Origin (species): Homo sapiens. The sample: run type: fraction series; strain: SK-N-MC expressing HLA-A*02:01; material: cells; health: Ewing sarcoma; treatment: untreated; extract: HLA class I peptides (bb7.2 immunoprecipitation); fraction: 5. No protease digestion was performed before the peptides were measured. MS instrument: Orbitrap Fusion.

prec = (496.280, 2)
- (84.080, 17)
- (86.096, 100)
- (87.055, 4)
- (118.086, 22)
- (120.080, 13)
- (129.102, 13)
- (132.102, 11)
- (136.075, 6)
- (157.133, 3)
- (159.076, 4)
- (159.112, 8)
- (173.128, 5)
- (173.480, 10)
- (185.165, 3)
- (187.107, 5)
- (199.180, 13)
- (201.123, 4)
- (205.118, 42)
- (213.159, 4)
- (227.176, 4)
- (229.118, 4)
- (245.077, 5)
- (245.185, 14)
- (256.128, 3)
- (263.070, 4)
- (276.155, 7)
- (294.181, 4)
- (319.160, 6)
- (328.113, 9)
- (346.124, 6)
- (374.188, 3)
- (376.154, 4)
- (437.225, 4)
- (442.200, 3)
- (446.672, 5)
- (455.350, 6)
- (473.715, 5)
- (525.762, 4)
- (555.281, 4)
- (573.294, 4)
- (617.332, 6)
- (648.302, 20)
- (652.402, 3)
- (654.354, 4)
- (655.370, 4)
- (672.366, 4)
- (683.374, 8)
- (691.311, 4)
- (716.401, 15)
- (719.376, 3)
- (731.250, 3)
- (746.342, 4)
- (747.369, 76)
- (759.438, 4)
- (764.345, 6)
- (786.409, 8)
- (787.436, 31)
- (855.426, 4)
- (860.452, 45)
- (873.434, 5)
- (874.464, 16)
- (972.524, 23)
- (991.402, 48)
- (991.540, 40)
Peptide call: KLDM(ox)LVASV
Est. probability: 0.99
Chemical formula: C43H78N10O14S | Matched intensity: 35% | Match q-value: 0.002 | Protein: Cystathionine beta-synthase (CBS, P35520) | Position in protein: 247-255 | Taxon: Homo sapiens
Assignments: immonium K-NH3 = 84.080, immonium L/I = 86.096, y1 = 118.086, y2-H2O = 187.107, y2 = 205.118, y3 = 276.155, LDM(ox) internal = 376.154, b5 = 617.332, b6-CH4SO = 652.402, b6 = 716.401, a7 = 759.438, b7 = 787.436, b8 = 874.464